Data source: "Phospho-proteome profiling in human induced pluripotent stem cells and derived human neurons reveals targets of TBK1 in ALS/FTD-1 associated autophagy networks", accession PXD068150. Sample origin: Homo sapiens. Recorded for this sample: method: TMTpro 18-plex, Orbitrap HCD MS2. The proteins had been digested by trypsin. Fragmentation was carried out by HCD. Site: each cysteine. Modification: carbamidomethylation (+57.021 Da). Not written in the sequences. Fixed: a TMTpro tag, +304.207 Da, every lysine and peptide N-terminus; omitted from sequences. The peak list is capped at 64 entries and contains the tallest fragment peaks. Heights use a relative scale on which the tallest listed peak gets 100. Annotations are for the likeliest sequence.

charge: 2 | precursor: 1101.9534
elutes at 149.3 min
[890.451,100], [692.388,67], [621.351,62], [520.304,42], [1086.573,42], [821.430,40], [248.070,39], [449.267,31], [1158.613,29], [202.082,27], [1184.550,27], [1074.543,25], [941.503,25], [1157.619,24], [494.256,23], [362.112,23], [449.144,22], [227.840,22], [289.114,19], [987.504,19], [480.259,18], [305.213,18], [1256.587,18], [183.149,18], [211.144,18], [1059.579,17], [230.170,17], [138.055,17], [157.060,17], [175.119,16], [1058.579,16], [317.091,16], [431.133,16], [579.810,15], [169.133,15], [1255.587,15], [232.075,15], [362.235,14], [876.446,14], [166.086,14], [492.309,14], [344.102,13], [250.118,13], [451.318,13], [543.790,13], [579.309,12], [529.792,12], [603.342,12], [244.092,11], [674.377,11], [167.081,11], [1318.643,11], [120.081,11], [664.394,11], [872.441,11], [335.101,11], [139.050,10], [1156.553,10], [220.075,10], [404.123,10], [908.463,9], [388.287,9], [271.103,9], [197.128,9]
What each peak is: 890.451 is b(7)-H3PO4, 692.388 is b(5), 621.351 is b(4), 520.304 is b(3), 1086.573 is b(9)-H3PO4, 821.430 is b(6), 248.070 is int. CS, 449.267 is b(2), 1158.613 is b(10)-H3PO4 13C, 202.082 is int. SN, 1184.550 is b(9), 1157.619 is b(10)-H3PO4, 362.112 is int. CSN, 449.144 is int. CSNS, 289.114 is int. SNS, 987.504 is b(8)-H3PO4, 305.213 is tag ion, 1256.587 is b(10) 13C, 317.091 is int. SCS-H2O, 169.133 is int. PV-CO, 1255.587 is b(10), 232.075 is int. AC, 362.235 is b(1), 166.086 is y(1), 492.309 is a(3), 344.102 is int. CSN-H2O, 603.342 is b(4)-H2O, 674.377 is b(5)-H2O, 120.081 is Imm-F, 664.394 is a(5), 335.101 is int. SCS, 1156.553 is a(9), 220.075 is int. CS-CO, 271.103 is int. SNS-H2O, 197.128 is int. PV
Suggested sequence: GSATAES(+79.97)PVACSNSCSSF
Match confidence: 0.99
Formula: C79[13C]7H137N22[15N]2O37PS2; Theoretical neutral mass: 2201.8931 Da; Error: -0.4 ppm; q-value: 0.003; Protein: PABIR family member 2 (PABIR2, Q7Z309); Residues: 221-238; Neutral mass: 2201.892 Da; Peptide ends: one end was not made by the enzyme